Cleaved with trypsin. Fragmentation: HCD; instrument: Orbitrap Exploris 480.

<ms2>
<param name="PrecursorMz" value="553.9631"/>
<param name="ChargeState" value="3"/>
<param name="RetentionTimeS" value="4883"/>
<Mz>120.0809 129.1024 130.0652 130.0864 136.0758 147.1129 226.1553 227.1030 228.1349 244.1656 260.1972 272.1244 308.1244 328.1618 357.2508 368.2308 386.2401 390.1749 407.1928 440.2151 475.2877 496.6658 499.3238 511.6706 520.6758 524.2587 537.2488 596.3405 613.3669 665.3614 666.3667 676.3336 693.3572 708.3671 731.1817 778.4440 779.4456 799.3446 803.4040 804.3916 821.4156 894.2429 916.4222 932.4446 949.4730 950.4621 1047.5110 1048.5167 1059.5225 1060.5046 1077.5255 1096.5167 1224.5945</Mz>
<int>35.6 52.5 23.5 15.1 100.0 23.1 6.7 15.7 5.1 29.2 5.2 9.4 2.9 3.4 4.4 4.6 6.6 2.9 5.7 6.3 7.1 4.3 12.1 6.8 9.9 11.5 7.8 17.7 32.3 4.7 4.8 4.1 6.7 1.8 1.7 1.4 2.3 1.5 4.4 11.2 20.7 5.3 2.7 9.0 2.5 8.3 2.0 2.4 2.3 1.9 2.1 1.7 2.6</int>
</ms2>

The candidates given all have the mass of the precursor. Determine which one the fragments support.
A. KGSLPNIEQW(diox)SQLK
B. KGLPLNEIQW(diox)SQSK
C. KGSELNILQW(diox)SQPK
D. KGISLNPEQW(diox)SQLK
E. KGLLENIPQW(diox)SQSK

It is D, KGISLNPEQW(diox)SQLK. The counts of b and y ions that match are 7 for A, 1 for B, 2 for C, 11 for D and 1 for E.

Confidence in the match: fairly high, 90%
Matched peaks:
m/z 129.1024: y1-H2O
m/z 613.3669: b6
m/z 147.1129: y1
m/z 821.4156: y6
m/z 596.3405: b6-NH3
m/z 130.0864: y1-NH3
m/z 499.3238: b5
m/z 524.2587: y8^2
m/z 804.3916: y6-NH3
m/z 932.4446: y7-H2O
m/z 950.4621: y7
m/z 475.2877: y4
m/z 693.3572: y5
m/z 386.2401: b4
m/z 260.1972: y2
m/z 368.2308: b4-H2O
m/z 803.4040: y6-H2O
m/z 676.3336: y5-NH3
m/z 1048.5167: y8 iso1
m/z 1047.5110: y8